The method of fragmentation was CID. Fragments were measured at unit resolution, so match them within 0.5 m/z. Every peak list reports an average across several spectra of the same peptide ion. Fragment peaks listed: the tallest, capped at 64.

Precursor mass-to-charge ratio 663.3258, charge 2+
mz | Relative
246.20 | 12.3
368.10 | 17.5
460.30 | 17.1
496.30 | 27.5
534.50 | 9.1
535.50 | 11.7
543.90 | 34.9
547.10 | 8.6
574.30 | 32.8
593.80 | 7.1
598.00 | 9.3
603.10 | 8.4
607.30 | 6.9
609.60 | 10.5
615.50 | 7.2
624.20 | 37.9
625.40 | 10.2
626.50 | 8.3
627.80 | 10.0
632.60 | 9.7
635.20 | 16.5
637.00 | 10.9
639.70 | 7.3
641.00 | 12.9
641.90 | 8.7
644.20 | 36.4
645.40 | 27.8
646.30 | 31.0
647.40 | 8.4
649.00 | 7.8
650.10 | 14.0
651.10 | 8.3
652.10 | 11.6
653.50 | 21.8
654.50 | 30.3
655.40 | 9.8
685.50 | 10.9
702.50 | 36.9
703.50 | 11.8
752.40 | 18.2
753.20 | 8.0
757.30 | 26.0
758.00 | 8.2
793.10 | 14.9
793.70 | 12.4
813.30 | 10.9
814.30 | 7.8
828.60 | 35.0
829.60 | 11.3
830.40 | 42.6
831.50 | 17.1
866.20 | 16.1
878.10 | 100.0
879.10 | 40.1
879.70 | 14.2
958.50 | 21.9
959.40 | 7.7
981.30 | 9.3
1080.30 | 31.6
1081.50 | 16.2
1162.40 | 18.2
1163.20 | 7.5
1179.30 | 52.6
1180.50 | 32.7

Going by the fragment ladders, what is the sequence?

The precursor is at m/z 663.3258, its charge is 2+, and its neutral mass is 1324.637 Da.

y-ion ladder, read starting at the C-terminus, from H2O plus a proton (19.018):
y2 246.20: +227.18 = possibly A + R, or K/Q + V, or L/I + N (order not shown)
y4 460.30: +214.10 = possibly D + V, or L/I + T (order not shown)
y5 574.30: +114.00 = N
y6 702.50: +128.20 = K/Q
y7 830.40: +127.90 = K/Q
y8 958.50: +128.10 = K/Q
Gap from the last y ion to MH+: 367.14 = residues left unassigned

From a start of one proton (1.007), the b ions read from the N-terminal end:
b(n) 368.10: +367.09 = residues left unassigned
b(n) 496.30: +128.20 = K/Q
b(n) 624.20: +127.90 = K/Q
b(n) 752.40: +128.20 = K/Q
b(n) 866.20: +113.80 = N
b(n) 981.30: +115.10 = D
b(n) 1080.30: +99.00 = V
b(n) 1179.30: +99.00 = V
From the last b ion to the whole peptide (MH+, less water): 128.33 = K/Q

Reading, N- to C-terminus: (367.09 Da)(K/Q)(K/Q)(K/Q)NDVV(K/Q) (unresolved stretches are given as masses).

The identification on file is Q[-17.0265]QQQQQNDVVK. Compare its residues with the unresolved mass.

The gap of 367.09 is Q[-17.0265]QQ, calculated 367.149.
The peptide's calculated mass is 1324.637 Da.

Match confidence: near certain, 99%
Interpreted peaks: y2 (246.20), b3 (368.10), y4 (460.30), b4 (496.30), y9^2 (543.90), y5 (574.30), b5-17 (607.30), b5 (624.20), p-18^2 (654.50), y6 (702.50), y6 13C (703.50), b6 (752.40), y7-17 (813.30), y7 (830.40), y7 13C (831.50), b7 (866.20), y8 (958.50), y8 13C (959.40), b8 (981.30), b9 (1080.30), b9 13C (1081.50), b10-17 (1162.40), b10 (1179.30), b10 13C (1180.50)